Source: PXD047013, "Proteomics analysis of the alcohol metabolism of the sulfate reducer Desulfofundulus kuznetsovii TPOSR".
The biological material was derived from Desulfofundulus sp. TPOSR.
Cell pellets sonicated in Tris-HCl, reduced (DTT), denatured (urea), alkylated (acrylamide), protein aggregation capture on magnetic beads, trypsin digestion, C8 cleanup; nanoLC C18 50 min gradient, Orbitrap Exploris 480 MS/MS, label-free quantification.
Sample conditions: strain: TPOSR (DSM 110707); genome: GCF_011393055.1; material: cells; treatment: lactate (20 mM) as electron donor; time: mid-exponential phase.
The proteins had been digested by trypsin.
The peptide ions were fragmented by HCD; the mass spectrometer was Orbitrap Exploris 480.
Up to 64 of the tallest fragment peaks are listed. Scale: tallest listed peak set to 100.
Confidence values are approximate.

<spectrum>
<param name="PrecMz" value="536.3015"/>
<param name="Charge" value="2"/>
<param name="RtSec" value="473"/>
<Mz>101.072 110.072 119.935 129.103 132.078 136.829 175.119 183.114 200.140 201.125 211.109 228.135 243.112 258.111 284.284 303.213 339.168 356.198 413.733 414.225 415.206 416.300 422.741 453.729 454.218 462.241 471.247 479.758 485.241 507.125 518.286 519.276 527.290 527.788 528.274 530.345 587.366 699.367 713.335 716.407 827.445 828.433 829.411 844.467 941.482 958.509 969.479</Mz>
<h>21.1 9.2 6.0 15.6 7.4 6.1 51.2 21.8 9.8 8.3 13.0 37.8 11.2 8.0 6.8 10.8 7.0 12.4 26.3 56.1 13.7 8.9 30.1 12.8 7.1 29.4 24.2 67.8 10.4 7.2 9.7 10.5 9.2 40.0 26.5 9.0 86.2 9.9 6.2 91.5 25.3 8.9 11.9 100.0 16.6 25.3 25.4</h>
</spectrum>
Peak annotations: imm Q (101.072), y1 (175.119), a2 (200.140), b2-NH3 (211.109), b2 (228.135), int(QE) (258.111), y2 (303.213), b3-NH3 (339.168), b3 (356.198), y7-H2O(2+) (413.733), y7-NH3(2+) (414.225), y3 (416.300), y7(2+) (422.741), y8-NH3(2+) (471.247), y8(2+) (479.758), b4 (485.241), parent-H2O(2+) (527.290), parent-NH3(2+) (527.788), y4 (530.345), y5 (587.366), y6 (716.407), y7-NH3 (827.445), y7 (844.467), y8-NH3 (941.482), y8 (958.509)
Potential peptides:
* LNQEGNIKR (99%)
PTMs: none | Elemental formula: C44H78N16O15 | Calculated mass: 1070.5833 Da | Mass error: +4.8 ppm | Bond coverage: 8 of 8 | Protein match: Uridylate kinase (pyrH, A0A1M6B361) | Observed mass: 1070.588 Da | Termini: one end was not made by the enzyme | Residues whose order the peaks leave open: none